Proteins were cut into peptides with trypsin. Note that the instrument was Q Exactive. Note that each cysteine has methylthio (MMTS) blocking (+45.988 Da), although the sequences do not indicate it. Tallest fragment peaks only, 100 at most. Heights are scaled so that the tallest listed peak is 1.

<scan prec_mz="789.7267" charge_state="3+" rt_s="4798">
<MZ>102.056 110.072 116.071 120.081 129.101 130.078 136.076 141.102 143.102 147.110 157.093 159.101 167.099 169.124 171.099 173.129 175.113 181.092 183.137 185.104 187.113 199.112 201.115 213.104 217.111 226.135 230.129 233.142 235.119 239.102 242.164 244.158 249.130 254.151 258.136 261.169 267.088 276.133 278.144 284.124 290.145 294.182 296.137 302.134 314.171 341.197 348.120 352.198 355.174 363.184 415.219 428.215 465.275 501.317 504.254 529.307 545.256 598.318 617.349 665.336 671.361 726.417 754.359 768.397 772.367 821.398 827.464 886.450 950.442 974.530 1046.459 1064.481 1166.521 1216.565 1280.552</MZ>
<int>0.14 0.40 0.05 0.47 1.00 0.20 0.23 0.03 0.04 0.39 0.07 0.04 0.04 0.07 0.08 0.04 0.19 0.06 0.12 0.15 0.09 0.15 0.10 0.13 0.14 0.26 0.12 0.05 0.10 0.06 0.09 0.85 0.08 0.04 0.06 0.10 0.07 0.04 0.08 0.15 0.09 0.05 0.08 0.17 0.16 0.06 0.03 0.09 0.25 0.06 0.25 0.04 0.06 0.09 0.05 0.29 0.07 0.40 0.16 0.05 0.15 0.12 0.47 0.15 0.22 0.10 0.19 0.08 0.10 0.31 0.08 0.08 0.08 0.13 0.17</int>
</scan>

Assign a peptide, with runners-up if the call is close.
AREFLGM(ox)ESENIFTKPEQPK (0.99)

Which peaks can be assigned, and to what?
m/z 102.06: E immonium
m/z 120.08: F immonium
m/z 129.10: y1-H2O
m/z 147.11: y1
m/z 504.25: b4
m/z 598.32: y5
m/z 617.35: b5
m/z 726.42: y6
m/z 768.40: precursor-CH4SO^3+
m/z 821.40: b7
m/z 827.46: y7
m/z 950.44: b8
m/z 974.53: y8
m/z 1166.52: b10
m/z 1216.57: b11-CH4SO
m/z 1280.55: b11

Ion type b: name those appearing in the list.
b4, b5, b7, b8, b10 and b11.

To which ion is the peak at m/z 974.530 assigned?
At m/z 974.530: y8, corresponding to the last 8 residues (FTKPEQPK), charge 1+.

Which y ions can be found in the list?
y1, y5, y6, y7 and y8.